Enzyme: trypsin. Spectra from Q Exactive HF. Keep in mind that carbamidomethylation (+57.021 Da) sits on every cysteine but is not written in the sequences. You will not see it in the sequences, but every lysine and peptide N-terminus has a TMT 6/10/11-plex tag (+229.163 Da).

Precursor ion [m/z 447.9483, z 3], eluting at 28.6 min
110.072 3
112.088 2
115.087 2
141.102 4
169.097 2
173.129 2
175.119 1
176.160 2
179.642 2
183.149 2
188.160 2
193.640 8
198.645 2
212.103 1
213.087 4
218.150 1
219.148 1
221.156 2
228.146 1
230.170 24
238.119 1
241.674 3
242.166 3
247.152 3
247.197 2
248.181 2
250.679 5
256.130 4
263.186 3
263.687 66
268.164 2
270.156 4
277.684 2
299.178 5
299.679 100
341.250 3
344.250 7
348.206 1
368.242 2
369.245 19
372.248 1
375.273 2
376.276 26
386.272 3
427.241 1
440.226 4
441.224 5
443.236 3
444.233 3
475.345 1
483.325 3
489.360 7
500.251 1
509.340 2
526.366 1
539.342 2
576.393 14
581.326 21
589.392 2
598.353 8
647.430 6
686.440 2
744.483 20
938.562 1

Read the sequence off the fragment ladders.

Precursor (3+) at m/z 447.9483: neutral mass 1340.823 Da.

Start at 19.018 (water plus a proton) and follow the y series from the C-terminus:
y1 376.276: +357.258 = K(+229.16)
y2 489.360: +113.084 = L/I
y3 576.393: +87.033 = S
y4 647.430: +71.037 = A
y5 744.483: +97.053 = P
Delta (MH+ - last y): 597.35 = a gap of unknown composition

b ladder as read from the N-terminus, with a proton (1.007) as the base:
b1 386.272: +385.265 = R with the terminal +229.16
b2 483.325: +97.053 = P
b3 598.353: +115.028 = D

This spectrum was matched to RPDPASLK, which has a computed mass of 1340.818 Da. Caveat: nothing in these steps tells L from I.

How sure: 0.99
Fragment annotation: 376.276 is y1, 489.360 is y2, 576.393 is y3, 647.430 is y4, 744.483 is y5, 386.272 is b1, 193.640 is b1^2+, 483.325 is b2, 242.166 is b2^2+, 598.353 is b3, 299.679 is b3^2+, 348.206 is b4^2+, 427.241 is b6^2+, 581.326 is b3-NH3, 141.102 is PA-CO internal, 169.097 is PA internal, 213.087 is PD internal, 238.119 is PAS-H2O internal, 256.130 is PAS internal, 112.088 is immonium R-NH3, 230.170 is tag ion